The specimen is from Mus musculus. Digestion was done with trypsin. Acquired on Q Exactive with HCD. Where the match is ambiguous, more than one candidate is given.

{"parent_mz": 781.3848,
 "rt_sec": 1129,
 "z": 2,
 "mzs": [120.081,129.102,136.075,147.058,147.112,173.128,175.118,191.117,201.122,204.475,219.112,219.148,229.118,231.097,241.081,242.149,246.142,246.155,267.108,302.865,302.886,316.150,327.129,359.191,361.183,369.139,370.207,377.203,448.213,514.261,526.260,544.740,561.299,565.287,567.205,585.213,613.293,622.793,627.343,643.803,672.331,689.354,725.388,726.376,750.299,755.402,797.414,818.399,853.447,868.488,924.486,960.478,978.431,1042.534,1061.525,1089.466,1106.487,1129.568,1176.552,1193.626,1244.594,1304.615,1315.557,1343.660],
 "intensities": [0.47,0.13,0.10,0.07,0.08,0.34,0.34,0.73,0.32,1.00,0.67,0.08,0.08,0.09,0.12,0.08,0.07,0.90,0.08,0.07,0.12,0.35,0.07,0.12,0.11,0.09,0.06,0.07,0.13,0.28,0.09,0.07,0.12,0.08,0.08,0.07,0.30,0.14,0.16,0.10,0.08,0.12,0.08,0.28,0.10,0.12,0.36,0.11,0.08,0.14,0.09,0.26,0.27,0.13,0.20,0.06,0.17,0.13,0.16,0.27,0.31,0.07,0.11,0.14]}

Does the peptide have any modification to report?
Reportable modification: yes; propionamide on C6.

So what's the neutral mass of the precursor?
From (m/z − 1.00728) × 2 we get 1560.755 Da.

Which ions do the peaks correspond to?
120.081 → F immonium
129.102 → y1-18
147.112 → y1
191.117 → a2
219.112 → b2
359.191 → y3-18
377.203 → y3
514.261 → y4
565.287 → y9(2+)
622.793 → y10(2+)
627.343 → y5
672.331 → y11(2+)
755.402 → y6
868.488 → y7
1042.534 → y8
1129.568 → y9
1244.594 → y10
1343.660 → y11

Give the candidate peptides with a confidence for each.
#1 AFVDSC[Propionamide]LQLHETK | high, 90%

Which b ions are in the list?
b2.

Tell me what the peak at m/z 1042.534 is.
m/z 1042.534 represents y8, namely the last 8 residues (CLQLHETK), charge 1+.

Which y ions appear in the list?
y1, y3, y4, y5, y6, y7, y8, y9, y10 and y11.